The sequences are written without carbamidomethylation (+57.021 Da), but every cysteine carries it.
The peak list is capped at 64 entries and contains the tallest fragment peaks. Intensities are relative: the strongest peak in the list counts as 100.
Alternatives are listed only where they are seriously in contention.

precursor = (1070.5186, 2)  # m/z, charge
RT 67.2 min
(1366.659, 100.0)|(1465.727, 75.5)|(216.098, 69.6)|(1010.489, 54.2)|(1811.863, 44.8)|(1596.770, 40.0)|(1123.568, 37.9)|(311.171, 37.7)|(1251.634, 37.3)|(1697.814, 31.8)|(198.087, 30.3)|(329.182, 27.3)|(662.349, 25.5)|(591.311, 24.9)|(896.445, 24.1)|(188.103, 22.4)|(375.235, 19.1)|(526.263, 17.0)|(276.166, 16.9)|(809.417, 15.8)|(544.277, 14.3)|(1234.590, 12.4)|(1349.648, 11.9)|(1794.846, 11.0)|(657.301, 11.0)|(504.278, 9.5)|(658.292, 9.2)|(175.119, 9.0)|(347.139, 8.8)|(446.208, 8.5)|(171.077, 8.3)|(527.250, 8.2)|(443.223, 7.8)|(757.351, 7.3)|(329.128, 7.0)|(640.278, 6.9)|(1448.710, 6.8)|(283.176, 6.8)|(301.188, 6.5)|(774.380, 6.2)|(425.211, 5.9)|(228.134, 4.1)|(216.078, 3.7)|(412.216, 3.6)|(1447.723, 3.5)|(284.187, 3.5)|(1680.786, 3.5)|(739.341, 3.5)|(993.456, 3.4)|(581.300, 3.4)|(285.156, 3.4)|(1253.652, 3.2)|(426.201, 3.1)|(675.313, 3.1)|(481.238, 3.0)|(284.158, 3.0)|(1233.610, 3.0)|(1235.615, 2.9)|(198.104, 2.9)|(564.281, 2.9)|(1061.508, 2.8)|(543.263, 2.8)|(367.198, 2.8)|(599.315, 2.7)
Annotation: 175.119 is y1; 276.166 is y2; 375.235 is y3; 504.278 is y4; 591.311 is y5; 662.349 is y6; 809.417 is y7; 896.445 is y8; 1010.489 is y9; 1123.568 is y10; 1251.634 is y11; 1366.659 is y12; 1465.727 is y13; 1596.770 is y14; 1697.814 is y15; 1811.863 is y16; 216.098 is b2; 329.182 is b3; 443.223 is b4; 544.277 is b5; 675.313 is b6; 774.380 is b7; 993.456 is y9-17; 1447.723 is y13-18; 1448.710 is y13-17; 1680.786 is y15-17; 1794.846 is y16-17; 198.087 is b2-18; 311.171 is b3-18; 425.211 is b4-18; 426.201 is b4-17; 526.263 is b5-18; 527.250 is b5-17; 657.301 is b6-18; 658.292 is b6-17; 757.351 is b7-17; 188.103 is a2; 301.188 is a3; 1061.508 is parent-18(2+); 228.134 is int. IN; 329.128 is int. NTM-18; 347.139 is int. NTM; 446.208 is int. NTMV
Proposed peptide: NTINTMVDQLNSFASEVTR
Certainty: firm, 99%
Alternatives: n/a
Modified residues: none
Backbone bonds with an ion: 17 of 18
Measured neutral mass: 2139.023 Da

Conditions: Organism of origin: Myxococcus xanthus DK 1622. Sample details: strain: DK1622 derivative. Peptides were generated by digestion with trypsin. Spectrometer: Q Exactive.